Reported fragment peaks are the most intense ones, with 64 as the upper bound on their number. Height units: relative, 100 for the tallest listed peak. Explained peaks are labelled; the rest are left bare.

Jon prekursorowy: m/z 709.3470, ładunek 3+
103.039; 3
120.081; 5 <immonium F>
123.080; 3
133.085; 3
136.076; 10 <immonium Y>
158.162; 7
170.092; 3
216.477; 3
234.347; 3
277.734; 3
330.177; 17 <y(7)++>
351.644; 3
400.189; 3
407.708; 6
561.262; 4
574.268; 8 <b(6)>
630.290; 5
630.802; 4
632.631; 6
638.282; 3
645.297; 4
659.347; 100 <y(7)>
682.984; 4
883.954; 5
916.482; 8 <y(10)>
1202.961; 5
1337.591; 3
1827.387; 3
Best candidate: TGAAC[Carbamidomethyl]LPFYSAAGSIPSGVSGR
Probability: 60%

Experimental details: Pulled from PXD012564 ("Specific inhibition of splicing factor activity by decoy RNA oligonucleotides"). This one is from Homo sapiens. Sample conditions: strain: HEK293; material: nuclear extract; extract: biotinylated RNA oligonucleotide pull-down. The proteins had been digested by trypsin. What were the spectra measured on? Q Exactive. Fragments with a clear isotope pattern were recalculated as singly charged ions.